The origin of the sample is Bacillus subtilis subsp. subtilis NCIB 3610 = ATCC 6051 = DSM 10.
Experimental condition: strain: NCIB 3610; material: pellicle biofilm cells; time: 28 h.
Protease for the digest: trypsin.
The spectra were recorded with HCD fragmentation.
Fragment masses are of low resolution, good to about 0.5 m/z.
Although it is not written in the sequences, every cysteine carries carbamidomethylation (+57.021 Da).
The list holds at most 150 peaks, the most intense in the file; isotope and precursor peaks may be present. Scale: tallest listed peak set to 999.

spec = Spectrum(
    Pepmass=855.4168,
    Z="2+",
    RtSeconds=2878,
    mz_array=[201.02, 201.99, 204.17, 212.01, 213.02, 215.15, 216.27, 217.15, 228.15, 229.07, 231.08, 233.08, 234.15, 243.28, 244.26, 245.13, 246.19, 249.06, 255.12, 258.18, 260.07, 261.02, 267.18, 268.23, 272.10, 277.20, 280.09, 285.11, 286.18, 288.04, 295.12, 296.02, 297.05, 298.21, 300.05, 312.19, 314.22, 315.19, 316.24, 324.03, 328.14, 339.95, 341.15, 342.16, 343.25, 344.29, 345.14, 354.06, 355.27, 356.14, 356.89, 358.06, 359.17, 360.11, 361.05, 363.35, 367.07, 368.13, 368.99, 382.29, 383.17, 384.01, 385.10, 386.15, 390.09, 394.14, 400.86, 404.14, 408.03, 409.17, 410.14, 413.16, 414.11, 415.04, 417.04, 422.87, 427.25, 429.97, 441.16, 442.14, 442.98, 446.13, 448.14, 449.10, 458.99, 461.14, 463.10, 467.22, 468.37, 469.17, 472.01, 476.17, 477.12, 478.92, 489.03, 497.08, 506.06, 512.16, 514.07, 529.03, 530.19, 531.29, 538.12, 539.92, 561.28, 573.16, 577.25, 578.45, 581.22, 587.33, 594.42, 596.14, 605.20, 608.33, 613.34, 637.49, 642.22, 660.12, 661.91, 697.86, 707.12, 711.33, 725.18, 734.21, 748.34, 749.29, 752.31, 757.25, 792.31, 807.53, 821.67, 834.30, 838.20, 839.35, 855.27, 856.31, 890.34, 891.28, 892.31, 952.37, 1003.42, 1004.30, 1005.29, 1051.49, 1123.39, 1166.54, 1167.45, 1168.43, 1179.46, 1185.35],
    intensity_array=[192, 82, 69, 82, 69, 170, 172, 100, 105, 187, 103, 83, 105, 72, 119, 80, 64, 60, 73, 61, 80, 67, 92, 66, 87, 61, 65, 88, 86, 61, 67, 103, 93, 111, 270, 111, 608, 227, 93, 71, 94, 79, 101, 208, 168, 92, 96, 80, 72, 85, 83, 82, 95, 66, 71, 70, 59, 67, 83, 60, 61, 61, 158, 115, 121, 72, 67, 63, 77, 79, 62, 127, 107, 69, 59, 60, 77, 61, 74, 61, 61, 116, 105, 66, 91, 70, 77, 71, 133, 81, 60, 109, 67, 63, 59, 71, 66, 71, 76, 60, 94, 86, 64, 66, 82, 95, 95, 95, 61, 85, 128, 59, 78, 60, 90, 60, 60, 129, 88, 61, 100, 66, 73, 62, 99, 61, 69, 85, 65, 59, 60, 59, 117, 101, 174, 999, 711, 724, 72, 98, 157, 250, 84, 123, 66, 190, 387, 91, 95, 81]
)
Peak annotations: 361.05 y2, 448.14 y3, 577.25 y4, 890.34 y7, 1003.42 y8, 1166.54 y9, 314.22 b3, 413.16 b4, 1004.30 b9, 1005.29 b9 13C
Peptide call: IAEVMYLPSEESWR
Assignment confidence: 0.99
Mods: none
Theoretical neutral mass: 1708.8131 Da
Matched intensity: 14%
Protein: HTH-type transcriptional activator Btr (btr, P40408)
Organism: Bacillus subtilis
Residues whose order the peaks leave open: I1-E3, P8-S9, W13-R14